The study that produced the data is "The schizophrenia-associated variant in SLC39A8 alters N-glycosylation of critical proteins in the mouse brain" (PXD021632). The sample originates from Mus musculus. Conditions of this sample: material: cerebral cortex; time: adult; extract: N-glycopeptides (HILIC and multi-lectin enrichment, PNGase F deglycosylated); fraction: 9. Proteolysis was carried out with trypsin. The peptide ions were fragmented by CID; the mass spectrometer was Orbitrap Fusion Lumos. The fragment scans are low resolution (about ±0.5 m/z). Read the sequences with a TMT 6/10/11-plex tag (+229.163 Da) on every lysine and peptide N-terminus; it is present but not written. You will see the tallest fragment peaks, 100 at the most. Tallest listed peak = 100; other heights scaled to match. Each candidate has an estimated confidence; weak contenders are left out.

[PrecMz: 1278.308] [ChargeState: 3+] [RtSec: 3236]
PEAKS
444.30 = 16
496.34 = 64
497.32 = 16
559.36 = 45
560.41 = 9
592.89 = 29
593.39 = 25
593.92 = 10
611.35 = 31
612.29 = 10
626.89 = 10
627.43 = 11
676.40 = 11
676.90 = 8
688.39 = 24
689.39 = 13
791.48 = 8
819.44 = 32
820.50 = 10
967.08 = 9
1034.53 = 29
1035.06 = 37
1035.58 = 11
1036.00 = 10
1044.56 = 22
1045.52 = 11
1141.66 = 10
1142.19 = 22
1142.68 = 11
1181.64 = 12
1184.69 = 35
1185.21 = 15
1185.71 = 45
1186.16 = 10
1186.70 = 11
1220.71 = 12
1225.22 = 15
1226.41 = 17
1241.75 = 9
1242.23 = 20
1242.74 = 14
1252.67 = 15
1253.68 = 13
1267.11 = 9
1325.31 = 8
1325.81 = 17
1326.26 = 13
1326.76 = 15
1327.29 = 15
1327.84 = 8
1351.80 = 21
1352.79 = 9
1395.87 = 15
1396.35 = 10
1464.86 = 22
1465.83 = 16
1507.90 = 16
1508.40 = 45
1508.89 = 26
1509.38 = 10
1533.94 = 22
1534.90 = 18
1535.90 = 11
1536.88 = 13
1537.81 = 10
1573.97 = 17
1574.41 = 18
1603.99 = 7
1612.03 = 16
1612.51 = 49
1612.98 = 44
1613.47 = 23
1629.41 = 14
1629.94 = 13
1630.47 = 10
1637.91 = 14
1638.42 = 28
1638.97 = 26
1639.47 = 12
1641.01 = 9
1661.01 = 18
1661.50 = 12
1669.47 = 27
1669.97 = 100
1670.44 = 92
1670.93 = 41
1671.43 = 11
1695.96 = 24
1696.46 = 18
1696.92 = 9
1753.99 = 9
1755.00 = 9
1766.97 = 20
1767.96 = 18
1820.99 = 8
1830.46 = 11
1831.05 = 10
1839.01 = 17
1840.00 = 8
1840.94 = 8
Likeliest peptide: VDDEMPQHAVLSGPNLFINNLN[Deamidated]KTDN[Deamidated]GTYR
Posterior probability: 0.95
Modifications: deamidation on N22 and deamidation on N26
Formula: C161[13C]8H264N42[15N]2O55S
Matched intensity: 35%
Source protein: Cell adhesion molecule 1 (Cadm1, Q8R5M8)
What each peak is:
- 496.34: y_4
- 611.35: y_5
- 1184.69: y_8
- 592.89: y_8++
- 1641.01: y_12
- 1753.99: y_13
- 1141.66: y_18++
- 1185.21: y_19++
- 1241.75: y_20++
- 1507.90: y_25++
- 1637.91: y_27++
- 444.30: b_2
- 559.36: b_3
- 688.39: b_4
- 819.44: b_5
- 1044.56: b_7
- 1181.64: b_8
- 1252.67: b_9
- 626.89: b_9++
- 1351.80: b_10
- 676.40: b_10++
- 1464.86: b_11
- 967.08: b_16++
- 1325.31: b_22++
- 1612.03: b_25++
- 1669.47: b_26++
- 1820.99: b_29-H2O++
- 791.48: a_5
- 497.32: y_4 M+1
- 560.41: b_3 M+1
- 612.29: y_5 M+1
- 689.39: b_4 M+1
- 820.50: b_5 M+1
- 1045.52: b_7 M+1
- 1253.68: b_9 M+1
- 1352.79: b_10 M+1
- 1465.83: b_11 M+1
- 1755.00: y_13 M+1